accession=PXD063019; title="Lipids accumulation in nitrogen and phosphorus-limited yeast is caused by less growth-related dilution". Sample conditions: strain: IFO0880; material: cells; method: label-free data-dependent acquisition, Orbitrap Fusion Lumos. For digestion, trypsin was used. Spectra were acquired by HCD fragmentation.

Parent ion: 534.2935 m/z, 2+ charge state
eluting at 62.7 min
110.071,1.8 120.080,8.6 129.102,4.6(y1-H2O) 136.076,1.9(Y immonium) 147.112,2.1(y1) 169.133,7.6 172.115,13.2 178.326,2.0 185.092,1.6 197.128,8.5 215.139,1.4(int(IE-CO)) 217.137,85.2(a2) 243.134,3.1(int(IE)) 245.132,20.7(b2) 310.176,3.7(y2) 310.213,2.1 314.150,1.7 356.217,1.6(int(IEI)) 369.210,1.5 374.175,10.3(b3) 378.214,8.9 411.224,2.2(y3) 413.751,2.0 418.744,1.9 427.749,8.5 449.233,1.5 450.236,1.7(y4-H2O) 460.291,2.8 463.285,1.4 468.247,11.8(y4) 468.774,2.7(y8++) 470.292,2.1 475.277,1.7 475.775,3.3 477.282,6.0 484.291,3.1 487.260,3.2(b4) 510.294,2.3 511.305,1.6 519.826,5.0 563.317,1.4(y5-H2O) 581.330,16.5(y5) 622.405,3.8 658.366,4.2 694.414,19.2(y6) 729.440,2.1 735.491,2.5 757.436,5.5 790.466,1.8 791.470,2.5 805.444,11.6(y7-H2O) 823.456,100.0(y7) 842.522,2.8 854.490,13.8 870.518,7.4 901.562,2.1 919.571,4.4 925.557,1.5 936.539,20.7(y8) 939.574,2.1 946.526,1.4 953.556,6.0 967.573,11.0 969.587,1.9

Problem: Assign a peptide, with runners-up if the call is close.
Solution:
* MIEILGTYK (0.99)

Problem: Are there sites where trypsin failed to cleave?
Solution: No missed cleavages.

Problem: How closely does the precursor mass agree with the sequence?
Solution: The calculated m/z is 534.2939, so the error is -0.8 ppm.

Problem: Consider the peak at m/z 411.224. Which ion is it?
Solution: m/z 411.224, ion y3, the last 3 residues (TYK), charge 1+.

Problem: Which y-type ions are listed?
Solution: y1, y2, y3, y4, y5, y6, y7 and y8.